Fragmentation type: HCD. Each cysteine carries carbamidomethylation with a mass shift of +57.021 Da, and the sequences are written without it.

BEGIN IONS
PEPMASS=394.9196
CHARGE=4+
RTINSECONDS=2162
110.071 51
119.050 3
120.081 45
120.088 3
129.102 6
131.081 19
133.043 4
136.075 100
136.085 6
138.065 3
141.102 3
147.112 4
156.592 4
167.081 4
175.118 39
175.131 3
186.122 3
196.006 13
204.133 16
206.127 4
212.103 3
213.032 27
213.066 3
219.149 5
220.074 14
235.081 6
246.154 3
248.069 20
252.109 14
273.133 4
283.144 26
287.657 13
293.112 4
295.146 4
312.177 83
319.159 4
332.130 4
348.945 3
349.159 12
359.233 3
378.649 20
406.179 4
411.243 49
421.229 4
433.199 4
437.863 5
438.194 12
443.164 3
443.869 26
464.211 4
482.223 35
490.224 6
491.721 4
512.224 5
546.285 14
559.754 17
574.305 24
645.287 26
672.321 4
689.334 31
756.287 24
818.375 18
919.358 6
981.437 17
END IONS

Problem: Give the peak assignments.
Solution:
| m/z | ion |
|---|---|
| 175.12 | y1 +R |
| 312.18 | y2 +H |
| 156.59 | y2²⁺ |
| 411.24 | y3 +V |
| 206.13 | y3²⁺ |
| 574.31 | y4 +Y |
| 287.66 | y4²⁺ |
| 689.33 | y5 +D |
| 818.38 | y6 +E |
| 981.44 | y7 +Y |
| 559.75 | y8²⁺ +H |
| 443.87 | y10³⁺ +PN |
| 248.07 | b2 +SC |
| 295.15 | y2-NH3 |
| 482.22 | y7-H2O²⁺ |
| 220.07 | a2 |
| 212.10 | int PN |
| 252.11 | int NH |
| 293.11 | int YE |
| 349.16 | int PNH |
| 512.22 | int PNHY |
| 756.29 | int PNHYED |
| 110.07 | immonium H |
| 133.04 | immonium C(cam) |
| 136.08 | immonium Y |

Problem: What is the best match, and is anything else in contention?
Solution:
- SCPNHYEDYVHR - 99%

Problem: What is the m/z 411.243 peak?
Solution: The identity of the m/z 411.243 peak is y3: the last 3 residues (VHR), charge 1+.